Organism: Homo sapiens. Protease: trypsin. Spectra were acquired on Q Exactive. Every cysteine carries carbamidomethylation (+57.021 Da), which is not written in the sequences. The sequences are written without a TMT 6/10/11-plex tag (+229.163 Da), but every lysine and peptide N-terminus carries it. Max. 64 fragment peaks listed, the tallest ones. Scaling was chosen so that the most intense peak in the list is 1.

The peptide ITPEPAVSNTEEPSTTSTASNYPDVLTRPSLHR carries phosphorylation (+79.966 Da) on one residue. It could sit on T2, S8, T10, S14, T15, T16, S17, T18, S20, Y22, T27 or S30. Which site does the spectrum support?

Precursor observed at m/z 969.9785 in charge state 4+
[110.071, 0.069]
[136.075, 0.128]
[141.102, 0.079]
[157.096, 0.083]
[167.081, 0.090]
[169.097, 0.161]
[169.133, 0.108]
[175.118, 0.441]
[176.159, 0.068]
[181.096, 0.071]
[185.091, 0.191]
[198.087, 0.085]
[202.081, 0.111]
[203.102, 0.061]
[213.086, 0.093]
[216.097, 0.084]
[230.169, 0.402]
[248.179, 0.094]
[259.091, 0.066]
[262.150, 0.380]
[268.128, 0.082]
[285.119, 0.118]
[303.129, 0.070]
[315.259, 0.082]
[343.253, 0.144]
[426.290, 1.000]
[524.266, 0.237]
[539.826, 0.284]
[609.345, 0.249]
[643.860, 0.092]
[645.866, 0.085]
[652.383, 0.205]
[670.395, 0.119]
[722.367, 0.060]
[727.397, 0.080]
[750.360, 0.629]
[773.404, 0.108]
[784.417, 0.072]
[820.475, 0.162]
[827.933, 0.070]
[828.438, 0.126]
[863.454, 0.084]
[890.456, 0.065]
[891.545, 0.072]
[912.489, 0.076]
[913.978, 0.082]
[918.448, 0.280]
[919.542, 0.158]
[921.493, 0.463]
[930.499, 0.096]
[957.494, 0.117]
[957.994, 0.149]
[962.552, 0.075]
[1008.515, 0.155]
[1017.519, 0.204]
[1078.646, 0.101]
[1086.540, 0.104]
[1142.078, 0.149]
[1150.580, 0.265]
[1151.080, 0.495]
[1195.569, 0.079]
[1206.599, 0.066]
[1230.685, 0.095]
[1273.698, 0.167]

The modified residue is T2: IT[Phospho]PEPAVSNTEEPSTTSTASNYPDVLTRPSLHR. T2 fits b2 at 524.266, b4 at 750.360 and b6 at 918.448; the alternative, S8, fails to. b2 at 524.266, b4 at 750.360 and b6 at 918.448: consistent with T2, not with T10. Supporting ion data: b4 at 750.360, b6 at 918.448 and y21++ at 1150.580. Fit: T2, not S14.

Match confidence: secure, 99%
Assigned peaks: imm H = 110.071; imm Y = 136.075; internal PA-CO = 141.102; internal PS-CO = 157.096; internal PS-H2O = 167.081; internal PA = 169.097; y1 = 175.118; internal PS = 185.091; internal NT-H2O = 198.087; internal SN = 202.081; internal TT = 203.102; internal PD = 213.086; internal NT = 216.097; whole tag = 230.169; internal EE = 259.091; internal SNT-H2O = 285.119; internal SNT = 303.129; a1 = 315.259; b1 = 343.253; b2-H3PO4 = 426.290; b2 = 524.266; y9++ = 539.826; y5 = 609.345; y11++ = 645.866; b4-H3PO4 = 652.383; a4 = 722.367; y12++ = 727.397; b4 = 750.360; y13++ = 784.417; b6-H3PO4 = 820.475; y14++ = 827.933; y14++ M+1 = 828.438; y15++ = 863.454; a6 = 890.456; y16++ = 913.978; b6 = 918.448; b7-H3PO4 = 919.542; y17++ = 957.494; y17++ M+1 = 957.994; y8-NH3 = 962.552; b7 = 1017.519; y9 = 1078.646; b8-H2O = 1086.540; y21-NH3++ = 1142.078; y21++ = 1150.580; y21++ M+1 = 1151.080; y22-NH3++ = 1206.599; y11-NH3 = 1273.698